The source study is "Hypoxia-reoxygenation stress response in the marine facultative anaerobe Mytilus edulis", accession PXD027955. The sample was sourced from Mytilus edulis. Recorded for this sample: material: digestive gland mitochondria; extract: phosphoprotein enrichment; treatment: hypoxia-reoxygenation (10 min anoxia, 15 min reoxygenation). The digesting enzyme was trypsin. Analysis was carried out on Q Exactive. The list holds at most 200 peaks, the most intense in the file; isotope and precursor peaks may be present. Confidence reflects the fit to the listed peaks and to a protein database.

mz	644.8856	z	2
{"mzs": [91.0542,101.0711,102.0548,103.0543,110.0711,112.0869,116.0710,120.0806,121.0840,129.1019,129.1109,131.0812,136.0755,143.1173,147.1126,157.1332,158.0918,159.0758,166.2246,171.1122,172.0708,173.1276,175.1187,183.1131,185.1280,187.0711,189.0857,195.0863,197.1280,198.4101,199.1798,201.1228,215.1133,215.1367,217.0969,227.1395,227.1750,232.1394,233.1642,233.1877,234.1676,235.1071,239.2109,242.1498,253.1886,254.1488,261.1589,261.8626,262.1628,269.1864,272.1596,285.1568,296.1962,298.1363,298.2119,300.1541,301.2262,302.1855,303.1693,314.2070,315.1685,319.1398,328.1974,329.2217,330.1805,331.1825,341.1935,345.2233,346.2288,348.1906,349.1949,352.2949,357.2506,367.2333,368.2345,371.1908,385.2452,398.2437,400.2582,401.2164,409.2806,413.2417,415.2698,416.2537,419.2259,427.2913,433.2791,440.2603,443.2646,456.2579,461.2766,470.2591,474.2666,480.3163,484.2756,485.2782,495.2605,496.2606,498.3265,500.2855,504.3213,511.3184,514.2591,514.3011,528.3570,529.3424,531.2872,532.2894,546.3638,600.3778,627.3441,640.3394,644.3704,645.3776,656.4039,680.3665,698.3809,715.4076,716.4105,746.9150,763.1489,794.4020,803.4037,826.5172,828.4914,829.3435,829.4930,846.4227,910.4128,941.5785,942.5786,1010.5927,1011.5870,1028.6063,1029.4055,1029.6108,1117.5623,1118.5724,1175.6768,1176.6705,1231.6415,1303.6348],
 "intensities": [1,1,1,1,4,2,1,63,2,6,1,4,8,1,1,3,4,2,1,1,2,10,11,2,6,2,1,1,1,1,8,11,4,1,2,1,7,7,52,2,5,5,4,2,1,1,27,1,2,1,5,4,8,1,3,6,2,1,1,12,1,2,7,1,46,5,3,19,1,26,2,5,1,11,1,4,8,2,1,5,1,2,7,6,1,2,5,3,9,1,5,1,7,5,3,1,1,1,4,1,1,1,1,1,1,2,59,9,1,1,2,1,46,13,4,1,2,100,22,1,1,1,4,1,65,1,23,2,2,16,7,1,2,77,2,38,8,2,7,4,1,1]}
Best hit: LFSLLALGEIGR (99%)
Modified residues: none
Chemical formula: C60H101N15O16
Monoisotopic mass: 1287.7551 Da
Error: +1.2 ppm
Backbone bonds with an ion: 10 of 11
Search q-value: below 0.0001
Protein match: CAND1 (MEDL_44298, A0A8S3TDR3)
Protein positions: 839-850
Taxon: Mytilus edulis
Order taken from the database: A6-L7
Peaks accounted for: y1 = 175.1187, y2 = 232.1394, y3 = 345.2233, y4 = 474.2666, y5 = 531.2872, y7 = 715.4076, y8 = 828.4914, y9 = 941.5785, y10 = 1028.6063, y11 = 1175.6768, b2 = 261.1589, b3 = 348.1906, b4 = 461.2766, y1-NH3 = 158.0918, y2-NH3 = 215.1133, y3-NH3 = 328.1974, y4-H2O = 456.2579, y5-NH3 = 514.2591, y6-NH3 = 627.3441, y7-NH3 = 698.3809, y10-H2O = 1010.5927, y10-NH3 = 1011.5870, b3-H2O = 330.1805, b4-H2O = 443.2646, a2 = 233.1642, a4 = 433.2791, internal LG-CO = 143.1173, internal LA-CO = 157.1332, internal GE-CO = 159.0758, internal LG = 171.1122, internal SL-CO = 173.1276, internal SL-H2O = 183.1131, internal LA = 185.1280, internal GE = 187.0711, internal LL-CO = 199.1798, internal SL = 201.1228, internal FS-H2O = 217.0969, internal LL = 227.1750, internal FS = 235.1071, internal ALG = 242.1498, internal SLL-H2O = 296.1962, internal LLA = 298.2119, internal LGE = 300.1541, internal SLL = 314.2070, internal ALGE = 371.1908, internal SLLA = 385.2452, internal LGEI = 413.2417, E immonium = 102.0548, R-NH3 immonium = 112.0869, F immonium = 120.0806, F immonium M+1 = 121.0840, a2 M+1 = 234.1676, b2 M+1 = 262.1628, b3-H2O M+1 = 331.1825, y3 M+1 = 346.2288, b3 M+1 = 349.1949, y5 M+1 = 532.2894, y7 M+1 = 716.4105, y8 M+1 = 829.4930, y9 M+1 = 942.5786, y10 M+1 = 1029.6108, y11 M+1 = 1176.6705